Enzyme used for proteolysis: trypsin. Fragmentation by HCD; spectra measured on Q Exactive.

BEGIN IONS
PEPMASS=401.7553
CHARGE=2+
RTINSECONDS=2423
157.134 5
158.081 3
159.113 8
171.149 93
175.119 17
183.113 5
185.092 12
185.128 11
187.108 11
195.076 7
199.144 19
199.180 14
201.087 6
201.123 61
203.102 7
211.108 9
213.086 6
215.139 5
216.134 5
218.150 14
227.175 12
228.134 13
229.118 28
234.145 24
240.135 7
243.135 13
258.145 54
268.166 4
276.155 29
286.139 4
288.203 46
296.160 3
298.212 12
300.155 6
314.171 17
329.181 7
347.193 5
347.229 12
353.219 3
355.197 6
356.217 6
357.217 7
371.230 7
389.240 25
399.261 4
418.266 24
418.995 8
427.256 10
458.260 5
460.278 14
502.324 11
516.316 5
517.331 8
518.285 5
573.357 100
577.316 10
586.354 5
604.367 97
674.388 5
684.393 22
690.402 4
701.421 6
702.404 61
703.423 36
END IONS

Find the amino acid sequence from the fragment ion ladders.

The precursor is at m/z 401.7553, its charge is 2+, and its neutral mass is 801.496 Da.

Starting from water plus a proton (19.018), the y series reads from the C-terminus:
y2 234.145: +215.127 = a gap (could be K + S, in either order)
y3 347.229: +113.084 = L/I
y4 418.266: +71.037 = A
y5 517.331: +99.065 = V
y6 604.367: +87.036 = S
Last y -> MH+ (whole peptide): 198.14 = a gap consistent with V + V

Partial sequence: [198.14 Da]SVAL[215.127 Da]. L is written for L/I.

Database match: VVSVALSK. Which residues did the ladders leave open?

198.14 = VV (calculated 198.137)
215.127 = SK (calculated 215.127)
Peptide mass: 801.496 Da (calculated).

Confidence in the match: secure, 99%
Ions assigned:
m/z 171.149: a(2)
m/z 199.144: b(2)
m/z 201.123: y(4)-NH3^2+
m/z 216.134: y(2)-H2O
m/z 234.145: y(2)
m/z 240.135: SVA-H2O internal
m/z 258.145: SVA internal
m/z 268.166: b(3)-H2O
m/z 347.229: y(3)
m/z 371.230: SVAL internal
m/z 418.266: y(4)
m/z 517.331: y(5)
m/z 586.354: y(6)-H2O
m/z 604.367: y(6)
Probably mixed in: VEALLEK [z=2] - b(2) 229.118, y(2) 276.155, b(3) 300.155, y(3) 389.240, y(4) 502.324, y(5) 573.357, y(6) 702.404